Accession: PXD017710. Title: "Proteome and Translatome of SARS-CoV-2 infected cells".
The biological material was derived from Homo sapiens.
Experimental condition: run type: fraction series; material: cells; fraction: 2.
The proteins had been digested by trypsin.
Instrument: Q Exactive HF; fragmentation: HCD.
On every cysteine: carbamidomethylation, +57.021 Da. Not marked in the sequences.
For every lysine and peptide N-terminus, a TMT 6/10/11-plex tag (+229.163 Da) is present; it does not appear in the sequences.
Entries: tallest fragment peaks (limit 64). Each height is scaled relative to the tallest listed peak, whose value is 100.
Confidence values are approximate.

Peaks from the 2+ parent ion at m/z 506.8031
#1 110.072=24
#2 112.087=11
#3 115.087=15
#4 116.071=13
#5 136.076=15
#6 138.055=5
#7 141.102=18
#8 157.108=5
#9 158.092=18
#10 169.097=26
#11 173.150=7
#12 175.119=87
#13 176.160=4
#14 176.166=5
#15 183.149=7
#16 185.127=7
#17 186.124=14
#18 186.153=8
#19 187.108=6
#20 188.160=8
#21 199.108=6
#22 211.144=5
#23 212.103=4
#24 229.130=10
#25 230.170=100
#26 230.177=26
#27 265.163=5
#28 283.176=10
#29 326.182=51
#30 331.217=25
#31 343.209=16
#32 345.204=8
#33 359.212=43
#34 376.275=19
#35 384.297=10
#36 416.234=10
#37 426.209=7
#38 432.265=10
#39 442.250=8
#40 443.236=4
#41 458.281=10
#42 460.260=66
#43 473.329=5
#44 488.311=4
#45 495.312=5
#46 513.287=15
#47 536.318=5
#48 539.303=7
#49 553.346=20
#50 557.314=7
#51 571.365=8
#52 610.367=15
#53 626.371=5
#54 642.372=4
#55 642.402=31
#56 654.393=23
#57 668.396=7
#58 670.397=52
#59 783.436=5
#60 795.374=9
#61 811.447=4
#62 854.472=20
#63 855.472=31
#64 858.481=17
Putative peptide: ETPLPAR
Confidence in the match: 0.99
Molecular formula: C42[13C]4H78N11[15N]O13
Calculated monoisotopic mass: 1011.5916 Da
Precursor error: +0.1 ppm
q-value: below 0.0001
Protein match: Kelch-like protein 36 (KLHL36, Q8N4N3)
Measured neutral mass: 1011.592 Da
Order not fixed by the main ion series: P5-A6
Peak assignments: 112.09 = immonium R-NH3, 141.10 = PA-CO internal, 157.11 = y1-H2O, 158.09 = y1-NH3, 169.10 = PA internal, 175.12 = y1, 183.15 = PL-CO internal, 199.11 = TP internal, 211.14 = PL internal, 229.13 = y2-NH3, 230.17 = whole tag, 326.18 = y3-NH3, 331.22 = a1, 343.21 = y3, 359.21 = b1, 432.27 = a2, 442.25 = b2-H2O, 460.26 = b2, 536.32 = y5-NH3, 539.30 = b3-H2O, 553.35 = y5, 557.31 = b3, 642.40 = a4, 654.39 = y6, 670.40 = b4